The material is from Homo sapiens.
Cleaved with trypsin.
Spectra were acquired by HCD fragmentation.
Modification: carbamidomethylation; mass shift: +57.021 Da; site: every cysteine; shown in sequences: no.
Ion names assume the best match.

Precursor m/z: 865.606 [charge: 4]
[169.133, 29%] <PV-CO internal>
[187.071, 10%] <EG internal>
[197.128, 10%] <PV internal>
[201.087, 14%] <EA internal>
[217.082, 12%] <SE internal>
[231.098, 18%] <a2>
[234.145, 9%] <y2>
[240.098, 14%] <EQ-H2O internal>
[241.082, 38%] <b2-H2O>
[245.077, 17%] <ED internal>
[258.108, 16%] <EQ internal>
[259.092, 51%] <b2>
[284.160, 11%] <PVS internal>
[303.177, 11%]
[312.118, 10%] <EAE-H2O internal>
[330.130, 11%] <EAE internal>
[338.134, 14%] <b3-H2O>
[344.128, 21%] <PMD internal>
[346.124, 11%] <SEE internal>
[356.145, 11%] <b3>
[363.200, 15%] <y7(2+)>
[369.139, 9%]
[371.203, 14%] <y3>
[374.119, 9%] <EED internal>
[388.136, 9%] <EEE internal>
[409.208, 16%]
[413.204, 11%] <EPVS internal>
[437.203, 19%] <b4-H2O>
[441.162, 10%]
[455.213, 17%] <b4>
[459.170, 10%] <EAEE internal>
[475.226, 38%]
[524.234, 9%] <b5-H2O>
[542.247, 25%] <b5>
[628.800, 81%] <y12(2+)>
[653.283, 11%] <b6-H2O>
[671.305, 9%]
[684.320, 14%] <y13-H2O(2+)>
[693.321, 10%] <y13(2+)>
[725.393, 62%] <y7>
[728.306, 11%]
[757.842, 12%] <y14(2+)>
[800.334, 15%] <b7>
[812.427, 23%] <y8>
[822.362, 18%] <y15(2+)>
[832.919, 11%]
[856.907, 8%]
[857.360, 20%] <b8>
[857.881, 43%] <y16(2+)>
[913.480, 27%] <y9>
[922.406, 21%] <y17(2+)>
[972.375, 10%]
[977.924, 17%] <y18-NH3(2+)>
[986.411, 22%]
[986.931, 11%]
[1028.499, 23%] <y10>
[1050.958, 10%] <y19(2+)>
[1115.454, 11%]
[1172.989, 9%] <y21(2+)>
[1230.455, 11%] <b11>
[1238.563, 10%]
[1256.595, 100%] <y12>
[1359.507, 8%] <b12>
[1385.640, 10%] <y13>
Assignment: EEPVSEEGEEDEEQEAEEEPMDTSPSGLHSK, 99%
Chemical formula: C139H211N35O66S; Protein match: DNA-directed RNA polymerase III subunit RPC5 (POLR3E, Q9NVU0); Protein positions: 499-529; Taxon: Homo sapiens